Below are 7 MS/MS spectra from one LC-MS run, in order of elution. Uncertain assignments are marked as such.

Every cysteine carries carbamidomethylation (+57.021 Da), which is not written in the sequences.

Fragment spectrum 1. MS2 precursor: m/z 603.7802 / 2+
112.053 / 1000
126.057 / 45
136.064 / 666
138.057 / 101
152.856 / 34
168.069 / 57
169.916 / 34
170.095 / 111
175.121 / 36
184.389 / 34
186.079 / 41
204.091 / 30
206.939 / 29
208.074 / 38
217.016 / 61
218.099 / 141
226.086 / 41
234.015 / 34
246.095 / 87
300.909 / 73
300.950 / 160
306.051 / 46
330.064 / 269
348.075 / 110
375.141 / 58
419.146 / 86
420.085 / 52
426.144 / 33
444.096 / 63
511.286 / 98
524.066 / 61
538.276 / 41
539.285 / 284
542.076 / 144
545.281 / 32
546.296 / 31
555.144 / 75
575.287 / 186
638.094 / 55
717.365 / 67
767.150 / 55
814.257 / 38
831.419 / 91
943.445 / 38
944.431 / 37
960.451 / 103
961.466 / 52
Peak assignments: y1+ at 175.121 | a2+ at 218.099 | b2+ at 246.095 | b3+ at 375.141 | y5+ at 546.296 | y7+ at 717.365 | y8+ at 831.419 | y9-NH3+ at 943.445 | y9+ at 960.451
Possible peptides:
- NMENNGSGQVR via the M+1 peak (0.75)
Neutral mass: 1205.546 Da (M+1 peak)

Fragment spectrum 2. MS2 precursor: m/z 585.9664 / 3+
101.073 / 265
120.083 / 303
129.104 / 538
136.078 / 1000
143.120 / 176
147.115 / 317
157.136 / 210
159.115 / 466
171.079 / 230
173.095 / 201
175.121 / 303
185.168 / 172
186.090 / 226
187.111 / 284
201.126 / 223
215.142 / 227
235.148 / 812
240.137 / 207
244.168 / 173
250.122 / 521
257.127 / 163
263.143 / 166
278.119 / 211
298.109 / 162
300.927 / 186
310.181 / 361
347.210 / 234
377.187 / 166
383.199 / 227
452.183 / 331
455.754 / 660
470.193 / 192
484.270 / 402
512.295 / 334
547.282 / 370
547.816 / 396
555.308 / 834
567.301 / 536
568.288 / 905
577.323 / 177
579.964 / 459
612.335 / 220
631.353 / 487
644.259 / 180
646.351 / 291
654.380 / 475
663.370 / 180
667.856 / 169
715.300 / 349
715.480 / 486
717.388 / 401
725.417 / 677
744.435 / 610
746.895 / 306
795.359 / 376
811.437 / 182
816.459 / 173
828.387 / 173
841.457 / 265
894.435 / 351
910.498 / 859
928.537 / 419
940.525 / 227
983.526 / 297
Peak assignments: a1+ at 101.073 | y1+ at 175.121 | GQA internal at 257.127 | y3+ at 347.210 | y9++ at 455.754 | y4+ at 484.270 | y10++ at 512.295 | y11++ at 547.816 | y5+ at 555.308 | prec-H2O+++ at 579.964 | y12++ at 612.335 | b6-H2O+ at 644.259 | y6+ at 654.380 | b7-H2O+ at 715.300 | y7+ at 725.417 | b8-H2O+ at 828.387 | y9+ at 910.498
Possible peptides:
- QSS[Formyl]TTEAIGQAVAHTAR (0.30)
- QS[Formyl]STTEAIGQAVAHTAR (0.25)
- QSST[Formyl]TEAIGQAVAHTAR (0.10)
- QSSTT[Formyl]EAIGQAVAHTAR (0.10)
Neutral mass: 1754.877 Da

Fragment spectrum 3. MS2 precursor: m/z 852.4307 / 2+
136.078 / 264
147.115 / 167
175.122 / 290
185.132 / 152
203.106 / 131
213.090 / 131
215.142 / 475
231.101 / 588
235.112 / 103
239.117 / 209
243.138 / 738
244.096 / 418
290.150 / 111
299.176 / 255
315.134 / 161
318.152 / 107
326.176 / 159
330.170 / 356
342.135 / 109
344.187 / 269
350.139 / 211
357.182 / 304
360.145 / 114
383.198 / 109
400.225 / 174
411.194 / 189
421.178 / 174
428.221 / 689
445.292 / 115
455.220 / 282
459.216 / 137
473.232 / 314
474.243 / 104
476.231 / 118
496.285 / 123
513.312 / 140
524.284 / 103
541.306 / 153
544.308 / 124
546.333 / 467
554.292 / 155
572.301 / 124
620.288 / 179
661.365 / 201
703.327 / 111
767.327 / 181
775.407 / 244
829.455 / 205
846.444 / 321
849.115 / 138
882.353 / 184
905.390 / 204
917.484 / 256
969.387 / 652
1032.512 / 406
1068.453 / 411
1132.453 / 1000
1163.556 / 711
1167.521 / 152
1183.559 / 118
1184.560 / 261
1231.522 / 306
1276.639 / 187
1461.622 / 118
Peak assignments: y1+ at 147.115 | b2+ at 185.132 | b3+ at 299.176 | ANE internal at 315.134 | NEI internal at 357.182 | a4+ at 400.225 | b4-NH3+ at 411.194 | b4+ at 428.221 | a5+ at 513.312 | b5-NH3+ at 524.284 | b5+ at 541.306 | y6+ at 546.333 | y7+ at 661.365 | y8+ at 775.407 | y9+ at 846.444 | y10+ at 917.484 | y11+ at 1032.512 | y12+ at 1163.556 | y13+ at 1276.639
Possible peptides:
- LANEIMDAANN[Deamidated]TGAAVK (0.98)
Precursor error: +16.0 ppm
Protein match: Small ribosomal subunit protein uS7 (rpsG, A0A1D2LJ94)
Neutral mass: 1702.847 Da
Residues whose order the peaks leave open: L1-A2, T12-V16

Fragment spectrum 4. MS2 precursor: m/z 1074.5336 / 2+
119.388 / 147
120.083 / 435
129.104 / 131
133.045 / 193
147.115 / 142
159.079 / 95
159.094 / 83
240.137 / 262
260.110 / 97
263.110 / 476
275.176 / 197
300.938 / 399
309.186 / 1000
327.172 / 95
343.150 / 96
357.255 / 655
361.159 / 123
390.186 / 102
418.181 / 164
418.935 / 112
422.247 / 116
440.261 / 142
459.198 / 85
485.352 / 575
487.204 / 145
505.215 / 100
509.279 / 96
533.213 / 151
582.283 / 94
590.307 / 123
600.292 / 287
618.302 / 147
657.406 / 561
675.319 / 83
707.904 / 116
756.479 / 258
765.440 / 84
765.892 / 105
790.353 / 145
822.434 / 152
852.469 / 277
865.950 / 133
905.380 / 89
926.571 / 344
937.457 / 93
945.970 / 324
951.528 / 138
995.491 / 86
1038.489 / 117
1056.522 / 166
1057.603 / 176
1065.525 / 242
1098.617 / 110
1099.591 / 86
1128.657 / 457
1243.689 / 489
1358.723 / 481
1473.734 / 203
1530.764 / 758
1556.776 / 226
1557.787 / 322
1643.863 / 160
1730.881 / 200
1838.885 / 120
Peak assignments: y1-H2O+ at 129.104 | Imm-C(cam) at 133.045 | y1+ at 147.115 | b2+ at 159.079 | b3-H2O+ at 240.137 | VC internal at 260.110 | TVC-H2O internal at 343.150 | y3+ at 357.255 | TVC internal at 361.159 | a4+ at 390.186 | b4+ at 418.181 | y4+ at 485.352 | b5-H2O+ at 487.204 | b5+ at 505.215 | a6+ at 590.307 | b6-H2O+ at 600.292 | b6+ at 618.302 | y6+ at 657.406 | b7+ at 675.319 | y7+ at 756.479 | y15++ at 765.892 | b8+ at 790.353 | y16++ at 822.434 | y17++ at 865.950 | b9+ at 905.380 | y9+ at 926.571 | y18-NH3++ at 937.457 | y18++ at 945.970 | y19++ at 995.491 | y10+ at 1057.603 | prec-H2O++ at 1065.525 | y11+ at 1128.657 | y12+ at 1243.689 | y13+ at 1358.723 | y14+ at 1473.734 | y15+ at 1530.764 | y16+ at 1643.863 | y17+ at 1730.881
Possible peptides:
- GTVCSLGDN[Deamidated]DAMGLVGDKPLK (0.99)
Precursor error: +13.4 ppm
Neutral mass: 2147.053 Da
Residues whose order the peaks leave open: G1-T2, G13-L14, G16-D17, P19-L20

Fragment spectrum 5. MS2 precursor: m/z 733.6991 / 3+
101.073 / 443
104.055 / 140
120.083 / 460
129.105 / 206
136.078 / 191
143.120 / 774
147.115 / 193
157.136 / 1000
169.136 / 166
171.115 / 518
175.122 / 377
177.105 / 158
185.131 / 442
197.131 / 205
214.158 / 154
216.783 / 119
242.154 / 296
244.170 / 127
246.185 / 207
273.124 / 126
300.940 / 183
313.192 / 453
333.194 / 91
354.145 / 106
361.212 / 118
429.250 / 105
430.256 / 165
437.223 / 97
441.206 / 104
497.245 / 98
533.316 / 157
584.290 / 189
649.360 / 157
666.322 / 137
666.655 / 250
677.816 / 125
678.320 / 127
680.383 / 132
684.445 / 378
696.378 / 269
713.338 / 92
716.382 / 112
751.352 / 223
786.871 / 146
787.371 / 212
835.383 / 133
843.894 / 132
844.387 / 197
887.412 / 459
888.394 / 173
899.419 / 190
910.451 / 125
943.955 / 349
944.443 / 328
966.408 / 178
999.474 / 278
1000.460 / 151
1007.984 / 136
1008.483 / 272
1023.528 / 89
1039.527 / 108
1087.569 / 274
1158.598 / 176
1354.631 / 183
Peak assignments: Imm-Q at 101.073 | Imm-F at 120.083 | a2+ at 157.136 | y1+ at 175.122 | b2+ at 185.131 | IQ-CO internal at 214.158 | IQ internal at 242.154 | y2-NH3+ at 273.124 | b3+ at 313.192 | y3+ at 437.223 | y6-H2O++ at 441.206 | y4+ at 584.290 | y10++ at 677.816 | y10++ 13C at 678.320 | b7-H2O+ at 680.383 | y5+ at 713.338 | y11++ at 751.352 | y12++ at 786.871 | y12++ 13C at 787.371 | y13-NH3++ at 835.383 | y13++ at 843.894 | y14++ at 887.412 | y6+ at 899.419 | y15++ at 943.955 | y16-NH3++ at 999.474 | y16++ at 1007.984 | y16++ 13C at 1008.483 | y10+ at 1354.631
Possible peptides:
- AIQLSNAFTD[Dehydrated]KEWEFFDR (0.40)
- AIQLSNAFT[Dehydrated]DKEWEFFDR (0.30)
- AIQLSNAFTDKE[Dehydrated]WEFFDR (0.20)
Neutral mass: 2198.075 Da

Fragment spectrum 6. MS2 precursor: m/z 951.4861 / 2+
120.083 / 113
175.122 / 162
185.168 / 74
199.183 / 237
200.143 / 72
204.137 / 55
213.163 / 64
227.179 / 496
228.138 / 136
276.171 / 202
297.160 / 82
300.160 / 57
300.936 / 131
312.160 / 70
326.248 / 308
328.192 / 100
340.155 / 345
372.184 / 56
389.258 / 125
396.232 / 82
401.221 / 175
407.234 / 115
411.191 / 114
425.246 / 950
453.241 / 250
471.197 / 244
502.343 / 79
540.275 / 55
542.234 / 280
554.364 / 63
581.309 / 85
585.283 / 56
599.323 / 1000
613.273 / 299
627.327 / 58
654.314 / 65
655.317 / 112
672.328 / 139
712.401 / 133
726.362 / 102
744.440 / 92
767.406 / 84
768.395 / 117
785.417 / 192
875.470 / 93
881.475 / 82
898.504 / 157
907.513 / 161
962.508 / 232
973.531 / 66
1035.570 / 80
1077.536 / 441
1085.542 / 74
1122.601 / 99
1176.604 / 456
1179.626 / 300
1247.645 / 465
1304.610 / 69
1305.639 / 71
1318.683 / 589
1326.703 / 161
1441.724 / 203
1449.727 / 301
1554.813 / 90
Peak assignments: y1+ at 175.122 | a3+ at 312.160 | b3+ at 340.155 | y3+ at 401.221 | a4+ at 425.246 | b4+ at 453.241 | D[Dehydrated]ELM internal at 471.197 | y5-H2O+ at 581.309 | y5+ at 599.323 | a6+ at 627.327 | b6+ at 655.317 | b7+ at 726.362 | y7+ at 875.470 | y8+ at 962.508 | y9+ at 1077.536 | y10+ at 1176.604 | y11+ at 1247.645 | y12+ at 1318.683 | y13+ at 1449.727
Possible peptides:
- ID[Dehydrated]ELMAAVDSYIPTPER (0.60)
- IDE[Dehydrated]LMAAVDSYIPTPER (0.30)
Protein match: Elongation factor Tu (tuf, A0A1D2KGU1)
Neutral mass: 1900.958 Da

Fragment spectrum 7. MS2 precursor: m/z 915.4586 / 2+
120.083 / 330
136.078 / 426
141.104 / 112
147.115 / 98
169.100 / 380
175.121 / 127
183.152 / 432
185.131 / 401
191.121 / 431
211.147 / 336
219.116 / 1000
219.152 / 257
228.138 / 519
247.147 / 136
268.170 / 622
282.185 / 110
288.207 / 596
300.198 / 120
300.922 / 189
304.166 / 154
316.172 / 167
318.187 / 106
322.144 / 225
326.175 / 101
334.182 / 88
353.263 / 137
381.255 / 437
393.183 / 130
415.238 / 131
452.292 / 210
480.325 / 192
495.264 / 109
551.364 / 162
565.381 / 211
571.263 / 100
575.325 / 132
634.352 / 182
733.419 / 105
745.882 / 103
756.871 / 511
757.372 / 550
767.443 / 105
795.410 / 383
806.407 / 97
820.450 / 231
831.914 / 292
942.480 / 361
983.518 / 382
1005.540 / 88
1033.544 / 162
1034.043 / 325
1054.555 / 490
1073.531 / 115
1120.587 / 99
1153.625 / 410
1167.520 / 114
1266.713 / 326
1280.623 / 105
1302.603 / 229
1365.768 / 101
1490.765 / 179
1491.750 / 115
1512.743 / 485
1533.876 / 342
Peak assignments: Imm-F at 120.083 | Imm-Y at 136.078 | y1+ at 175.121 | a2+ at 191.121 | b2+ at 219.116 | y2+ at 288.207 | b3+ at 318.187 | PLS[Formyl] internal at 326.175 | GYAT internal at 393.183 | b4+ at 415.238 | PLS[Formyl]NM internal at 571.263 | y5+ at 575.325 | y13++ at 756.871 | y13++ 13C at 757.372 | y7+ at 795.410 | y14++ at 806.407 | y8+ at 942.480 | y9+ at 1073.531 | y11+ at 1302.603 | y13+ at 1512.743
Possible peptides:
- AFVPLS[Formyl]NMFGYATDLR (0.85)
Precursor error: +11.4 ppm
Protein match: Elongation factor G (fusA, A0A1D2JVD7)
Neutral mass: 1828.903 Da
Residues whose order the peaks leave open: A1-F2, S6-N7, G10-Y11, A12-D14

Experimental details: Sample details: material: bacterial cells; medium: meat simulation medium; time: exponential growth phase. Protease for the digest: trypsin. Instrument: Q Exactive HF-X (fragmentation by HCD).